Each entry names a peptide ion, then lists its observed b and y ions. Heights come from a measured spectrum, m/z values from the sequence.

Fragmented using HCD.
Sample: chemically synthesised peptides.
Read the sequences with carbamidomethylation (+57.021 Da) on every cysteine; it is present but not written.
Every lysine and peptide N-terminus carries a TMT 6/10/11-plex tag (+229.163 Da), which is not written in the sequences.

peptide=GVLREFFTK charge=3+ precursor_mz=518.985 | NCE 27
312.700	103	y3(2+)
328.226	500	b4(2+)
376.276	411	y1
386.260	132	b2
392.748	309	b5(2+)
466.282	147	b6(2+)
477.323	999	y2
499.344	162	b3
539.816	191	b7(2+)
585.348	59	y7(2+)
590.340	118	b8(2+)
624.392	455	y3
634.882	59	y8(2+)
771.460	176	y4
900.503	132	y5

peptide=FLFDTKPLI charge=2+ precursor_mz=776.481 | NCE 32
245.186	20	y2
342.239	120	y3
350.252	10	y4(2+)
377.239	440	b1
490.323	320	b2
605.865	999	b6(2+)
637.391	130	b3
654.392	100	b7(2+)
699.497	80	y4
710.934	480	b8(2+)
752.418	609	b4
800.544	470	y5
853.466	50	b5
915.571	110	y6
1062.640	150	y7
1175.724	120	y8
1210.724	40	b6

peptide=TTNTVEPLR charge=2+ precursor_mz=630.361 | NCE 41
175.119	999	y1
288.203	40	y2
331.218	200	b1
385.256	809	y3
432.266	130	b2
514.298	60	y4
546.308	300	b3
613.367	70	y5
647.356	649	b4
714.414	60	y6
746.425	300	b5
828.457	80	y7
875.467	410	b6
929.505	150	y8
972.520	50	b7

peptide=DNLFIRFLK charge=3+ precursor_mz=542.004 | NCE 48
345.197	420	b1
376.276	440	y1
396.768	20	y4(2+)
453.310	10	y5(2+)
459.240	999	b2
489.360	270	y2
494.793	60	b6(2+)
526.845	10	y6(2+)
568.327	10	b7(2+)
572.324	779	b3
583.387	20	y7(2+)
636.428	220	y3
640.408	40	y8(2+)
719.393	440	b4
832.477	90	b5

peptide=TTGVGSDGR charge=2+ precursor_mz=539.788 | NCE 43
175.119	170	y1
232.140	999	y2
331.218	100	b1
347.167	20	y3
432.266	50	b2
489.287	200	b3
491.221	40	y5
588.355	150	b4
645.377	80	b5
647.311	50	y7
732.409	40	b6
748.358	60	y8
847.436	120	b7

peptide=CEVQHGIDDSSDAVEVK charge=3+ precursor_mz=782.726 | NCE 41
376.276	539	y1
390.201	130	b1
442.218	280	b5(2+)
470.729	420	b6(2+)
475.344	320	y2
519.243	589	b2
527.271	50	b7(2+)
584.785	120	b8(2+)
604.387	330	y3
618.312	569	b3
642.298	120	b9(2+)
685.814	20	b10(2+)
703.455	130	y4
729.330	20	b11(2+)
746.370	999	b4
774.492	110	y5
786.844	110	b12(2+)
822.362	10	b13(2+)
883.429	80	b5
889.519	60	y6
940.451	50	b6
976.551	40	y7
1063.583	50	y8
1178.610	20	y9
1293.637	20	y10
1406.721	70	y11

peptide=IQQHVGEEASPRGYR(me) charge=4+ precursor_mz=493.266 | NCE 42
189.135	310	y1
331.690	60	y5(2+)
343.254	539	b1
352.198	30	y2
368.719	180	b4(2+)
375.206	40	y6(2+)
409.219	150	y3
410.725	270	y7(2+)
418.253	20	b5(2+)
446.764	30	b6(2+)
471.313	979	b2
475.246	220	y8(2+)
511.285	50	b7(2+)
539.767	60	y9(2+)
568.278	709	y10(2+)
575.806	50	b8(2+)
599.371	999	b3
617.812	330	y11(2+)
686.342	60	y12(2+)
736.430	100	b4

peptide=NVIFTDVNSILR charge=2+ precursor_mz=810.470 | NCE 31
175.119	370	y1
344.213	390	b1
443.282	719	b2
556.366	519	b3
701.430	969	y6
703.434	310	b4
804.482	90	b5
816.457	130	y7
917.505	280	y8
919.509	999	b6
1018.577	160	b7
1064.573	909	y9
1132.620	140	b8
1177.658	989	y10
1219.652	210	b9
1276.726	380	y11
1445.820	210	b11

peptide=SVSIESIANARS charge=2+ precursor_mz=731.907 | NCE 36
262.151	30	y2
317.202	370	b1
333.188	50	y3
416.271	999	b2
447.231	40	y4
503.303	220	b3
518.268	60	y5
616.387	180	b4
631.352	80	y6
679.385	200	b11(2+)
718.384	230	y7
745.429	240	b5
832.461	300	b6
847.427	130	y8
945.545	90	b7
960.511	100	y9
1016.583	100	b8
1047.543	230	y10
1130.625	30	b9
1146.611	140	y11
1201.663	40	b10

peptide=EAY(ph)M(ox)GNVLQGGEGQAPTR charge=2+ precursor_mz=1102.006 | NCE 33
175.119	300	y1
276.167	50	y2
359.213	999	b1
373.219	819	y3
430.250	509	b2
444.257	460	y4
572.315	90	y5
629.337	849	y6
673.280	450	b3
758.379	110	y7
815.401	230	y8
820.315	210	b4
872.422	869	y9
877.336	70	b5
991.379	200	b6
1000.481	559	y10
1090.448	290	b7
1113.565	619	y11
1203.532	240	b8
1212.633	160	y12
1326.676	120	y13
1331.590	190	b9
1383.698	290	y14
1388.612	50	b10
1445.633	40	b11
1530.733	70	y15
1574.676	80	b12
1759.756	60	b14
1830.793	70	b15

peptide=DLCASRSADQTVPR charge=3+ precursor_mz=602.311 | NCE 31
175.119	150	y1
272.172	120	y2
345.197	110	b1
371.240	30	y3
458.281	40	b2
466.745	130	b6(2+)
472.288	50	y4
510.261	30	b7(2+)
594.310	50	y11(2+)
600.346	480	y5
603.293	999	b9(2+)
618.312	80	b3
667.322	100	b10(2+)
674.325	50	y12(2+)
689.349	90	b4
715.373	60	y6
717.846	180	b11(2+)
730.867	220	y13(2+)
767.380	270	b12(2+)
776.381	60	b5
786.410	60	y7
815.906	80	b13(2+)
873.442	120	y8

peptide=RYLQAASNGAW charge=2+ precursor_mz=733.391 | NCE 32
205.097	460	y1
276.134	190	y2
333.156	30	y3
386.271	80	b1
431.261	140	b5(2+)
447.199	10	y4
466.779	230	b6(2+)
510.295	240	b7(2+)
534.231	20	y5
549.335	30	b2
567.317	400	b8(2+)
595.828	999	b9(2+)
631.346	649	b10(2+)
662.419	60	b3
790.477	90	b4
861.514	80	b5
932.552	120	b6
1019.584	70	b7
1133.626	40	b8
1190.648	50	b9
1261.685	60	b10

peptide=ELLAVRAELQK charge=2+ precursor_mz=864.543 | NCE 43
359.213	999	b1
376.276	180	y1
472.297	829	b2
487.303	30	y6(2+)
504.334	80	y2
585.381	749	b3
617.418	70	y3
656.418	689	b4
746.461	40	y4
755.486	230	b5
817.498	60	y5
911.588	50	b6
1111.667	70	b8
1143.705	20	y8
1224.751	20	b9
1256.789	10	y9
1352.810	20	b10
1369.873	30	y10